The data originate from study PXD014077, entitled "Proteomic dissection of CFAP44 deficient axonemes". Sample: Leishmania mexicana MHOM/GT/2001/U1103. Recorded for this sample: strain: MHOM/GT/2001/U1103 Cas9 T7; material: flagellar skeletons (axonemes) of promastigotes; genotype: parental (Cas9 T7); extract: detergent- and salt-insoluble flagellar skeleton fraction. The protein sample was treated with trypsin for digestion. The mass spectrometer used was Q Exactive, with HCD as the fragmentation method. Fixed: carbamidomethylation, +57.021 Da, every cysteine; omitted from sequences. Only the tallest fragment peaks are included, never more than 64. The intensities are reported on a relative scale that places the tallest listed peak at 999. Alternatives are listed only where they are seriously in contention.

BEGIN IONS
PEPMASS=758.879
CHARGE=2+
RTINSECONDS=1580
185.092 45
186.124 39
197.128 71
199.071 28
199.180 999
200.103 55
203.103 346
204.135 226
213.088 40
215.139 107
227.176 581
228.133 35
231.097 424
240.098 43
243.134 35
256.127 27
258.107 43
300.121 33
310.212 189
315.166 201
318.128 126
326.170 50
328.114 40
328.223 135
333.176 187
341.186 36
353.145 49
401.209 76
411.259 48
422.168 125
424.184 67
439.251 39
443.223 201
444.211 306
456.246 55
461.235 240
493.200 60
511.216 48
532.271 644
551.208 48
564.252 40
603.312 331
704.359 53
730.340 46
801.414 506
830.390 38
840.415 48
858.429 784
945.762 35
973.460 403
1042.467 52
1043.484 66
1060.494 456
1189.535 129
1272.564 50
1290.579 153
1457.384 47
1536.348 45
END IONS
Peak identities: y2 +GK = 204.135 | y3 +E = 333.176 | y4 +Q = 461.235 | y5 +A = 532.271 | y6 +A = 603.312 | y7 +T = 704.359 | y8 +P = 801.414 | y8^2+ = 401.209 | y9 +G = 858.429 | y10 +N(deam) = 973.460 | y11 +S = 1060.494 | y12 +E = 1189.535 | y13 +T = 1290.579 | b2 +LL = 227.176 | b3 +T = 328.223 | y2-18 = 186.124 | y3-18 = 315.166 | y4-18 = 443.223 | y4-17 = 444.211 | y9-18 = 840.415 | y11-18 = 1042.467 | y13-18 = 1272.564 | b3-18 = 310.212 | b4-18 = 439.251 | a2 = 199.180 | internal LT-18 = 197.128 | internal AQ = 200.103 | internal TE-28 = 203.103 | internal TE-18 = 213.088 | internal LT = 215.139 | internal TE = 231.097 | internal QE-18 = 240.098 | internal GPT = 256.127 | internal QE = 258.107 | internal TES-18 = 300.121 | internal TES = 318.128
Peptide call: LLTESN(deam)GPTAAQEGK
Probability: 0.99
Not ruled out: nothing close
Modifications: deamidation on N6; Chemical formula: C63H105N17O26; Calculated monoisotopic mass: 1515.7417 Da; Intensity explained: 88%; Neutral mass: 1515.743 Da